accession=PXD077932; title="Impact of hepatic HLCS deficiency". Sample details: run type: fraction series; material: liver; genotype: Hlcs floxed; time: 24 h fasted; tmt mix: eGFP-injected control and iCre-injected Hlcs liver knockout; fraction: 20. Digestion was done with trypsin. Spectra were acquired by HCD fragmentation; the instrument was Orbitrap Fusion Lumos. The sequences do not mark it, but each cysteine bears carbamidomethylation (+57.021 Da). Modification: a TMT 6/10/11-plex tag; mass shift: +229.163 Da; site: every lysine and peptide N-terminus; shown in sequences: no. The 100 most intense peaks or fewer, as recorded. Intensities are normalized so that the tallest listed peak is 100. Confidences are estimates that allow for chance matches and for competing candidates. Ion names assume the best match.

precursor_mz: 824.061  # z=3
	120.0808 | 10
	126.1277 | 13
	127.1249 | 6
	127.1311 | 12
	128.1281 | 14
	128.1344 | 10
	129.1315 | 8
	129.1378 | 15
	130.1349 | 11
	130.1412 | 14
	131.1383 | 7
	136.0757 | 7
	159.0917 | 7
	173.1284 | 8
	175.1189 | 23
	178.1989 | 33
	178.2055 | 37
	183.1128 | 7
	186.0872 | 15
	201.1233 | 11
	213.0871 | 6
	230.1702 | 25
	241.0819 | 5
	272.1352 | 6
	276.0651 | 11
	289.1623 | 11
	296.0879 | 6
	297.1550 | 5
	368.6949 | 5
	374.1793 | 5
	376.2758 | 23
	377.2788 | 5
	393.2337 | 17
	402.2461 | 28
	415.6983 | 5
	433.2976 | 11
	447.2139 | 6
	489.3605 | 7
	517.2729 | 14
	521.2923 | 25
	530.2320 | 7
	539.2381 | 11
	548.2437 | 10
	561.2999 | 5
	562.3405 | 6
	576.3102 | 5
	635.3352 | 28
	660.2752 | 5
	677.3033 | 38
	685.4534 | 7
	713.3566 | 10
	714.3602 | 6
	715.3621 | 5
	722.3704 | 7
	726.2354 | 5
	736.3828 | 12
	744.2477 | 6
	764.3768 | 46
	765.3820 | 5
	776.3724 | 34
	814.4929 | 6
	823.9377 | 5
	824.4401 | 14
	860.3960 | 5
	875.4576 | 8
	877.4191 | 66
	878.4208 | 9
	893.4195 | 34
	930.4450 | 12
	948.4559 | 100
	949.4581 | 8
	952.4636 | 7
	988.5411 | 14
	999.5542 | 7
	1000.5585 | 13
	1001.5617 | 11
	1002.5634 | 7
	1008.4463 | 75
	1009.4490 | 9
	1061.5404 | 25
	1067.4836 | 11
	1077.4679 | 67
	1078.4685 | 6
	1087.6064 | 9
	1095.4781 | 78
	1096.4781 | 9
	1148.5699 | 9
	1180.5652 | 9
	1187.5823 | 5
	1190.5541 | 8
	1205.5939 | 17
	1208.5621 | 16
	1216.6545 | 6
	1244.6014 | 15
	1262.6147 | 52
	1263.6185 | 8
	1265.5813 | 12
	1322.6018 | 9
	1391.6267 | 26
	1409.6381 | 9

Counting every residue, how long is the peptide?
20 residues long.

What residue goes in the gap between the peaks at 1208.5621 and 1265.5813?
The spacing comes out at 57.0192. That corresponds to glycine (G), residue mass 57.0215.

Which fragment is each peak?
reporter: 126.1277
reporter: 127.1249
reporter: 127.1311
reporter: 128.1281
reporter: 128.1344
reporter: 129.1315
reporter: 129.1378
reporter: 130.1349
reporter: 130.1412
reporter: 131.1383
Imm-Y: 136.0757
SL-CO internal: 173.1284
y1: 175.1189
SL-H2O internal: 183.1128
SL internal: 201.1233
tag ion: 230.1702
y2-NH3: 272.1352
CD internal: 276.0651
y2: 289.1623
b1: 393.2337
y3: 402.2461
y4: 517.2729
b2: 521.2923
b3: 635.3352
y5-NH3: 660.2752
y5: 677.3033
a4: 736.3828
b4: 764.3768
b4 isotope: 765.3820
y6: 776.3724
y7-NH3: 860.3960
y7: 877.4191
y7 isotope: 878.4208
b5: 893.4195
y8-H2O: 930.4450
y8: 948.4559
y8 isotope: 949.4581
b6: 1008.4463
b6 isotope: 1009.4490
y9: 1061.5404
a7: 1067.4836
b7-H2O: 1077.4679
b7-H2O isotope: 1078.4685
b7: 1095.4781
b7 isotope: 1096.4781
y10: 1148.5699
a8: 1180.5652
y11-H2O: 1187.5823
b8-H2O: 1190.5541
y11: 1205.5939
b8: 1208.5621
y12-H2O: 1244.6014
y12: 1262.6147
y12 isotope: 1263.6185
b9: 1265.5813
b10: 1322.6018
b11-H2O: 1391.6267
b11: 1409.6381

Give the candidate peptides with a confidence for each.
YQNEEDSLGGSLATVCDINR
Confidence in the match: firm

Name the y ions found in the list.
y1, y2, y3, y4, y5, y6, y7, y8, y9, y10, y11 and y12.

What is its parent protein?
2-methoxy-6-polyprenyl-1,4-benzoquinol methylase, mitochondrial (Coq5, Q9CXI0), residues 155 to 174.